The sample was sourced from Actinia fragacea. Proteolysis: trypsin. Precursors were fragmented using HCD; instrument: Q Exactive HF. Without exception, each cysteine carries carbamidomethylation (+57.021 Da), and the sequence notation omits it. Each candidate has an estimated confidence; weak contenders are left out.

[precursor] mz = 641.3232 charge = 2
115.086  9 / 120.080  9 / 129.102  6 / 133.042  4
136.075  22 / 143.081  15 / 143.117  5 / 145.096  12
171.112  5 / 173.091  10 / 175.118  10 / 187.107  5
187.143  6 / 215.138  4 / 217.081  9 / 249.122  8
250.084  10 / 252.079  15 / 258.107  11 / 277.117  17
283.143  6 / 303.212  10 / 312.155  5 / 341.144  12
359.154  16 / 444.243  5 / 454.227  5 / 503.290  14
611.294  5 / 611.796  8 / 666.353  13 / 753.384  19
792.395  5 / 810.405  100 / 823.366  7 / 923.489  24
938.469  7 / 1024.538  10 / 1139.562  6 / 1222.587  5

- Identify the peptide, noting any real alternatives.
  AADTLGSYGSLAR (0.99)

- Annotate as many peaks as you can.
  a2 = 115.09, Imm-Y = 136.08, b2 = 143.08, internal-LG-CO = 143.12, internal-LG = 171.11, y1 = 175.12, internal-TL-CO = 187.14, internal-TL = 215.14, internal-DT = 217.08, b3 = 258.11, b4-H2O = 341.14, b4 = 359.15, b5-H2O = 454.23, y5 = 503.29, y6 = 666.35, y7 = 753.38, y8-H2O = 792.40, y8 = 810.41, y9 = 923.49, y10 = 1024.54, y11 = 1139.56